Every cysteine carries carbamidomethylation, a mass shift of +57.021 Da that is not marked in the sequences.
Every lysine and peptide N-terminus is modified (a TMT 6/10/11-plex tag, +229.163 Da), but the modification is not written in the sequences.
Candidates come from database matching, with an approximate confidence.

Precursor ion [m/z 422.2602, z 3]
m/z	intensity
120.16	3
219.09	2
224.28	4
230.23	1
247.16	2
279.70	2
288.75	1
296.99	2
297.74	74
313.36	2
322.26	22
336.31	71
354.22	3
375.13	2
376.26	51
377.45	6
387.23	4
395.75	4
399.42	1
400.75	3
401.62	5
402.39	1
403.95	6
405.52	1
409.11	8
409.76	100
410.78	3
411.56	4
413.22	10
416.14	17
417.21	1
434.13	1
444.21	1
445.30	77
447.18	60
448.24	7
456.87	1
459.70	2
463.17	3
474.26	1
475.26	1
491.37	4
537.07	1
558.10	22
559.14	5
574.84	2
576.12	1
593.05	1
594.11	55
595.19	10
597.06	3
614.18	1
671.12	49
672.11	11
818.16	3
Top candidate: AQEIFAK
Probability correct: 98%
Modifications: only the fixed ones | Formula: C53[13C]8H99N11[15N]2O15 | Calculated mass: 1263.7593 Da | Mass error: -0.4 ppm | Cleavages seen: 4 of 6 | From protein: Voltage-dependent calcium channel subunit alpha-2/delta-1 (Cacna2d1, O08532) | Position in protein: 369-375 | Residues the ladder does not order: A1-E3
Fragment matches: {"409.76": "b5(2+)", "445.30": "b6(2+)", "297.74": "y3(2+)", "336.31": "b4(2+)", "447.18": "y2", "594.11": "y3", "376.26": "y1", "671.12": "b4", "558.10": "b3", "416.14": "precursor-H2O(3+)", "672.11": "b4 M+1", "595.19": "y3 M+1", "448.24": "y2 M+1", "377.45": "y1 M+1", "559.14": "b3 M+1", "400.75": "b5-H2O(2+)", "354.22": "y4(2+)", "818.16": "b5"}

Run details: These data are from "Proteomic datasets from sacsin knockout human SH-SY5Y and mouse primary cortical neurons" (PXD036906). Sample source (organism): Mus musculus. Digestion of the proteins employed trypsin. Precursors were fragmented using CID. MS2 resolution: low (0.5 m/z tolerance).